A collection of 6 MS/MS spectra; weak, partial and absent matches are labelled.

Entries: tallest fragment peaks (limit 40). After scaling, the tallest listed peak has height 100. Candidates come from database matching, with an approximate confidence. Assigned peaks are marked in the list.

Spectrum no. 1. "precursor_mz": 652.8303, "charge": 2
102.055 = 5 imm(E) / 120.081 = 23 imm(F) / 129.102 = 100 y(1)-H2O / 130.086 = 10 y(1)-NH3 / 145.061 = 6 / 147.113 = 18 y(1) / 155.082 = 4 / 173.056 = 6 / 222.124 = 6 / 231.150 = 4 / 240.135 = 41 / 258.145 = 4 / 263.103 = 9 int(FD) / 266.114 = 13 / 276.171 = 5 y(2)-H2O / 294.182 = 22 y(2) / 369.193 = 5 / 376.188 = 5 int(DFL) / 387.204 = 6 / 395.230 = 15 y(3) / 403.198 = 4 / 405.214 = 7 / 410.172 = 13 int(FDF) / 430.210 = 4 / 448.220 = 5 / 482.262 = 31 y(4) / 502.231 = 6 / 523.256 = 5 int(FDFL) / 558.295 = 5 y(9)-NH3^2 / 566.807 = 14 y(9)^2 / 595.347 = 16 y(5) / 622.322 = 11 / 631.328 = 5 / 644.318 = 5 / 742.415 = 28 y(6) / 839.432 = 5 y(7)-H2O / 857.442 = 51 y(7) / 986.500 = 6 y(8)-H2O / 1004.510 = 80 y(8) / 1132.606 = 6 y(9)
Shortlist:
1. [+42.0106]-EKFDFLSTFK with an M+1 precursor - 99%

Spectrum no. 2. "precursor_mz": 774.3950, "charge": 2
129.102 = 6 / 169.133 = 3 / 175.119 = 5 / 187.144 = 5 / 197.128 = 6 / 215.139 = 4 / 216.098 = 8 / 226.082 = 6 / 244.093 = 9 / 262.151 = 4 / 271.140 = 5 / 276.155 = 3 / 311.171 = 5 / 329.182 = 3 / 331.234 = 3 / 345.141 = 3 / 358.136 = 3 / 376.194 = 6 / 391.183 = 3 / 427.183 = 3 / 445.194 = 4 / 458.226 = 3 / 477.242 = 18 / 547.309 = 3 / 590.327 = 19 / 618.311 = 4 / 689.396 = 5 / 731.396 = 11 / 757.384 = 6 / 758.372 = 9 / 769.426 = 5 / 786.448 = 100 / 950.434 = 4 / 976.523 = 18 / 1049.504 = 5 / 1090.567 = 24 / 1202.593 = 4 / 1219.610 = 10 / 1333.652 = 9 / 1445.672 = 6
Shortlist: unidentified

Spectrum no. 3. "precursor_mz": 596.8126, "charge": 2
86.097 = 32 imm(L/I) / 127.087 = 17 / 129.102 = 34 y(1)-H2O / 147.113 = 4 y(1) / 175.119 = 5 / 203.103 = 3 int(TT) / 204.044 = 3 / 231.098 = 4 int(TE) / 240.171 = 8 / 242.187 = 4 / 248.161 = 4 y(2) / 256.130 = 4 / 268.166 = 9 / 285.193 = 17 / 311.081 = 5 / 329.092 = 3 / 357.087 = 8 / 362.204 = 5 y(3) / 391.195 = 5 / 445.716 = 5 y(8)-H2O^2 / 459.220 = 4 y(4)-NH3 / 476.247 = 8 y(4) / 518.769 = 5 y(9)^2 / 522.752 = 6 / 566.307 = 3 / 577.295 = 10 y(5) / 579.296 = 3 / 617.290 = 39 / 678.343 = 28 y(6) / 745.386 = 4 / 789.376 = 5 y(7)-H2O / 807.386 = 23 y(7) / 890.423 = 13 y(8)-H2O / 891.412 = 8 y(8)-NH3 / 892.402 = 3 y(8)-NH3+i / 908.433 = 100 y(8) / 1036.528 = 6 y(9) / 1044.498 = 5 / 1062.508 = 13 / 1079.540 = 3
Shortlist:
1. [+42.0106]-IKTETTNNTK with an M+1 precursor - 90%

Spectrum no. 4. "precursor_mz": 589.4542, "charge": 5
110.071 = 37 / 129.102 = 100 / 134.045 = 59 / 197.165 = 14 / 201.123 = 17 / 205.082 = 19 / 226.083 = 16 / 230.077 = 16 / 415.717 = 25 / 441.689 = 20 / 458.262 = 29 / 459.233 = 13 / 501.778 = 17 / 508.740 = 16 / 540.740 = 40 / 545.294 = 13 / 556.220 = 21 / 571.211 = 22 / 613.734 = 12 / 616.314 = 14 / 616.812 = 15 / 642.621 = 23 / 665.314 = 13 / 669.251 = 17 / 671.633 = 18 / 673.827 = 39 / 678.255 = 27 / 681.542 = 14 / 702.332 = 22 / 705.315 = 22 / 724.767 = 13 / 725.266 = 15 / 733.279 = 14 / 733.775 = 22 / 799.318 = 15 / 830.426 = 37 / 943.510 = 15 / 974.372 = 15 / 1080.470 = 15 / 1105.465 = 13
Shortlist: unknown

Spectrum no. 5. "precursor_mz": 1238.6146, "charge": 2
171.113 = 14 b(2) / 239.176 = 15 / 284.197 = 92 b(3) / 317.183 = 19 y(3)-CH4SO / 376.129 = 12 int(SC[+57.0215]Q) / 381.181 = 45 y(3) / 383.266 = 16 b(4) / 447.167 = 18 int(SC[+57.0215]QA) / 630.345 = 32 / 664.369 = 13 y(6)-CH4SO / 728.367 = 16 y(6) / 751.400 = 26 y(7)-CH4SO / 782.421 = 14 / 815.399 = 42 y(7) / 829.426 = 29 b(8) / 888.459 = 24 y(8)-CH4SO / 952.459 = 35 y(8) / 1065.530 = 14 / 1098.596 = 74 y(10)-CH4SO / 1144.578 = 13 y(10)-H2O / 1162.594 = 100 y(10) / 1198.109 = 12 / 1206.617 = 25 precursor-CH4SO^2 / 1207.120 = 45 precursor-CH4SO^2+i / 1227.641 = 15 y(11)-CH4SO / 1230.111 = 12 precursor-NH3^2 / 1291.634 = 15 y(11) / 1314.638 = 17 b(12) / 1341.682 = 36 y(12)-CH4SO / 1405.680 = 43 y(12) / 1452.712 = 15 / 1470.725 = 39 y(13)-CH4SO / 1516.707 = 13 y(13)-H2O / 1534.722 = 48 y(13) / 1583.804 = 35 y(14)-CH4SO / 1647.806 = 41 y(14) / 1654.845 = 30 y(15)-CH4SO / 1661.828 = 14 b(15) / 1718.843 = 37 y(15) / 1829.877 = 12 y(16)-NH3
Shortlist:
1. GLIVSC[+57.0215]QALENEPLHSSFIM[+15.9949]SK - 99%

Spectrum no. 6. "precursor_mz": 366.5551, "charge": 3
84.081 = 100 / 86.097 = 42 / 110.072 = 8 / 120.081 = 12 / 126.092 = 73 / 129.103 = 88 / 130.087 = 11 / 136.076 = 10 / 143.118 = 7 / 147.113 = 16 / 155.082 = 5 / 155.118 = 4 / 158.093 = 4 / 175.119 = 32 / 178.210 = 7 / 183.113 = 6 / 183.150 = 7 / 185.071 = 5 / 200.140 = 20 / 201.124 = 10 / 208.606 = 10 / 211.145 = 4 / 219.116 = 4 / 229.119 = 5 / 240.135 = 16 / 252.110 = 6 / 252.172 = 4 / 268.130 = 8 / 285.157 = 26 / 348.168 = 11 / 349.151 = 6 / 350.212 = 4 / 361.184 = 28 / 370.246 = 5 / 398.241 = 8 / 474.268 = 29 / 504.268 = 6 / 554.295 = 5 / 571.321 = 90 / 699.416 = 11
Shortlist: unknown

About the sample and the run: The sample was obtained from Borreliella burgdorferi. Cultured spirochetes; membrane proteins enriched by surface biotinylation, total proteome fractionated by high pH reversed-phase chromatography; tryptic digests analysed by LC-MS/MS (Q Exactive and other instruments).